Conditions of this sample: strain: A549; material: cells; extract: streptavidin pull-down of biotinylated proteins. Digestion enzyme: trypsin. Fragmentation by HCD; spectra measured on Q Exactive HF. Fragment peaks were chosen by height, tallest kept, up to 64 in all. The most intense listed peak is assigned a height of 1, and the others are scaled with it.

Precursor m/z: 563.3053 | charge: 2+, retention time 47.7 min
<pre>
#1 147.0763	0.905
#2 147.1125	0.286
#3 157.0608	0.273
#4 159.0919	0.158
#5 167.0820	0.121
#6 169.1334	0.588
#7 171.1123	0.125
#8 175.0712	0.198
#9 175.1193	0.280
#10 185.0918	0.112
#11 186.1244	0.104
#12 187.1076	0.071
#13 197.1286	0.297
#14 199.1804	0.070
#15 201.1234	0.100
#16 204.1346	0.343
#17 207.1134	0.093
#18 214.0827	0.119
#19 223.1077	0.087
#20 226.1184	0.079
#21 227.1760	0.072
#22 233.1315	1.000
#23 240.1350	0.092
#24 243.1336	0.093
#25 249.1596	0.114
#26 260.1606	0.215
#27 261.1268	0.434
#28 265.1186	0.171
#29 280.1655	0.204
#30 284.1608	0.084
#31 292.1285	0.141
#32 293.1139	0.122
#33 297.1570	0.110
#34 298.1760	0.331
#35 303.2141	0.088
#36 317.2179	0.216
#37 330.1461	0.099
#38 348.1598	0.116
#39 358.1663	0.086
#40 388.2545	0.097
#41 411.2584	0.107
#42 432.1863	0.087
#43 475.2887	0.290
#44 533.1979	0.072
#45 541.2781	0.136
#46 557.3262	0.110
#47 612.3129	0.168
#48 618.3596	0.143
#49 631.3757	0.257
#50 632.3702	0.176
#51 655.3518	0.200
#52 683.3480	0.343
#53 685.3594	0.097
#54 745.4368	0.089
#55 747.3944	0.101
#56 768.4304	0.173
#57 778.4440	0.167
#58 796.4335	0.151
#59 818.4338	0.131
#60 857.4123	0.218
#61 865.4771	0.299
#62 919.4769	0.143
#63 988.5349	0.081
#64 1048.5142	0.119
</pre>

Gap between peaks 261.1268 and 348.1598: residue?
A residue mass of 87.0320, that of serine (S), matches the observed gap of 87.0330.

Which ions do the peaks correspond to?
y1 +K at 147.1125 | y2 +G at 204.1346 | y3 +L at 317.2179 | y4 +A at 388.2545 | y5 +S at 475.2887 | y7 +GV at 631.3757 | y8 +F at 778.4440 | y9 +S at 865.4771 | b2 +M[+15.9949]L at 261.1268 | b3 +S at 348.1598 | y2-18 at 186.1244 | y2-17 at 187.1076 | y6-17 at 557.3262 | b2-64 at 197.1286 | b3-64 at 284.1608 | b3-18 at 330.1461 | a2 at 233.1315 | internal-SFG at 292.1285

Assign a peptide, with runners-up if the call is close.
M[+15.9949]LSFGVSALGK
Conf.: high, 99%
Also possible: none

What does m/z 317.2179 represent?
At m/z 317.2179: y3, corresponding to the last 3 residues (LGK), charge 1+.

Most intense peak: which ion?
m/z 233.1315 corresponds to a2, i.e. the first 2 residues (ML), charge 1+, minus CO.

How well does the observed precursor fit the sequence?
+5.4 ppm, based on a calculated m/z of 563.3023.